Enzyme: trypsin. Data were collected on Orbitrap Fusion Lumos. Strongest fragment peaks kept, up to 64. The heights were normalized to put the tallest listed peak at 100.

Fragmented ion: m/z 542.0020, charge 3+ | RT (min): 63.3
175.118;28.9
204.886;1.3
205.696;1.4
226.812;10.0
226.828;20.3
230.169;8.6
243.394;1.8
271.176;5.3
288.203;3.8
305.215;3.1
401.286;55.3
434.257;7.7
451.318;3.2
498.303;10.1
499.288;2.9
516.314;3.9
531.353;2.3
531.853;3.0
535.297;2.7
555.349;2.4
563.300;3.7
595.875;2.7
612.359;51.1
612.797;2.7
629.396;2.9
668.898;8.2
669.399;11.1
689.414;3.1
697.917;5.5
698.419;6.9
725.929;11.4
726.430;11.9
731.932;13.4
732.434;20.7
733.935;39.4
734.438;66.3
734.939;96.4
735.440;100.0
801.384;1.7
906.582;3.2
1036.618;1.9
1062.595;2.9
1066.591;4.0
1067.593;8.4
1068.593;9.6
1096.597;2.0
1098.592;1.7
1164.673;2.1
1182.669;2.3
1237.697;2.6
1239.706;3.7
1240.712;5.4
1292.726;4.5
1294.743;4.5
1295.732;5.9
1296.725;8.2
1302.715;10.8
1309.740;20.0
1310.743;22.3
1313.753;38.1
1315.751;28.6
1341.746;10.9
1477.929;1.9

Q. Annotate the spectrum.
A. 401.286 y3 | 612.359 b5^2 | 175.118 y1 | 669.399 b6^2 M+1 | 498.303 b3^2 | 668.898 b6^2 | 434.257 b1 | 271.176 y2-17 | 516.314 y4 | 288.203 y2 | 563.300 b2 | 305.215 cleaved tag | 531.853 y6^2 M+1 | 629.396 y5 | 499.288 y4-17 | 595.875 y7^2 | 531.353 y6^2

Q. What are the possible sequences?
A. [+304.2071]-EEK[+304.2071]LDILR
Confidence: 99%

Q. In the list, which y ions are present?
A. y1, y2, y3, y4, y5, y6 and y7.

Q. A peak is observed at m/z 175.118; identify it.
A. m/z 175.118: y1, the last residue (R), charge 1+.